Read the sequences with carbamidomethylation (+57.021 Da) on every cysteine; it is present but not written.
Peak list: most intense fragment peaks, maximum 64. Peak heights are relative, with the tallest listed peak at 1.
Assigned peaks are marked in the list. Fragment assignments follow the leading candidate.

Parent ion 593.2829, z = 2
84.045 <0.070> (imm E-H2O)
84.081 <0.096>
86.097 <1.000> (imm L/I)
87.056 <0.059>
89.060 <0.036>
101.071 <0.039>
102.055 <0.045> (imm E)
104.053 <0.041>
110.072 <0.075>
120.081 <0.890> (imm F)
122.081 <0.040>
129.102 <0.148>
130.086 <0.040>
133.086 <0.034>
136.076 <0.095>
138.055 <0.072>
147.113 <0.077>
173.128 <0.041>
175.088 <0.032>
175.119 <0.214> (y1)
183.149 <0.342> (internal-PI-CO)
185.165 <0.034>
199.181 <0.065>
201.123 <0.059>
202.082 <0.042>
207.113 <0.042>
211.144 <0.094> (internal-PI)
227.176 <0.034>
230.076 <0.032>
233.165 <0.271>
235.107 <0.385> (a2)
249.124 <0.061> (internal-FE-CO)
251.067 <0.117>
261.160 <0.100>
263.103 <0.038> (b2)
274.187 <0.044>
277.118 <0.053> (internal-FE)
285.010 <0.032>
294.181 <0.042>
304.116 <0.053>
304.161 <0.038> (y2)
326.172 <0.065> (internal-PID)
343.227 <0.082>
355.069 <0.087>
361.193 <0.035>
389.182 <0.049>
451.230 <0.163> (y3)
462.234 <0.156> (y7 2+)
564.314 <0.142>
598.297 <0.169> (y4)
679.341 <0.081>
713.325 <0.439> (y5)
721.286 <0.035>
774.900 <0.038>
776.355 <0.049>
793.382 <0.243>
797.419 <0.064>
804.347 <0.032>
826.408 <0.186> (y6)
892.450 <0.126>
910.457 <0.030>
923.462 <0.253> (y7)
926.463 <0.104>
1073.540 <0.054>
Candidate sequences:
1. DFPIDFFER, probability 0.99
Elemental formula: C57H76N12O16 | Calculated mass: 1184.5502 Da | Matched intensity: 60% | Backbone bonds with an ion: 7 of 8 | Precursor neutral mass: 1184.551 Da | Order taken from the database: D1-F2

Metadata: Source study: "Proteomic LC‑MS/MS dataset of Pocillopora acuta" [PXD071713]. The sample was sourced from Pocillopora acuta. Sample conditions: material: whole larvae (pool of 10); time: planula larva. Proteolysis: trypsin. The fragmentation method was HCD, and the measurements were made on Q Exactive HF.